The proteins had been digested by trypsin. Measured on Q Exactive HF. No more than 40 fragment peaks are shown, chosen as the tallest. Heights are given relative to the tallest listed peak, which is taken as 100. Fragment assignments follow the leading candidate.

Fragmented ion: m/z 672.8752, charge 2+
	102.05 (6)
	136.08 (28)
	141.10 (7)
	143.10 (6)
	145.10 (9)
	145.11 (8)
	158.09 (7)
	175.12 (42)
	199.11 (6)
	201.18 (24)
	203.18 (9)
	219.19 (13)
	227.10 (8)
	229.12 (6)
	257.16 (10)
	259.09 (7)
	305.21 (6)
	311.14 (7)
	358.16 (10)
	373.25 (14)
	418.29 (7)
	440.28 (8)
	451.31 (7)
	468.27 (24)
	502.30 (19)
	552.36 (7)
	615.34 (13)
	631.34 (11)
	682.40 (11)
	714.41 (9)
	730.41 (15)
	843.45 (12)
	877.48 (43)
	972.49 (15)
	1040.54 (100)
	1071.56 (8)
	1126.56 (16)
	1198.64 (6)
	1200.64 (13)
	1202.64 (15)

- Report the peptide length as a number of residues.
  Its length is 8 residues.

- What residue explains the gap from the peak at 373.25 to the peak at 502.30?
  Gap: 129.05 | Match: glutamate (E) | Residue mass: 129.04

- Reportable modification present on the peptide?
  Yes, this peptide has an iTRAQ 8-plex tag on the N-terminus.

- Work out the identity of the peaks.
  102.05 immonium E, 136.08 immonium Y, 158.09 y1-NH3, 175.12 y1, 229.12 int(VE), 257.16 y2-NH3, 259.09 int(EE), 305.21 whole tag, 358.16 int(VEE), 373.25 y3, 440.28 a1, 468.27 b1, 502.30 y4, 615.34 b2, 631.34 y5, 714.41 b3, 730.41 y6, 843.45 b4, 877.48 y7, 972.49 b5, 1071.56 b6

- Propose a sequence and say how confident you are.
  {"(+304.21)-YFVEEVVR": "99%"}

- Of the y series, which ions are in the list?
  y1, y3, y4, y5, y6 and y7.

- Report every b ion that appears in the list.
  b1, b2, b3, b4, b5 and b6.

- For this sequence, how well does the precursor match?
  Computed m/z 672.8769, giving -2.5 ppm error.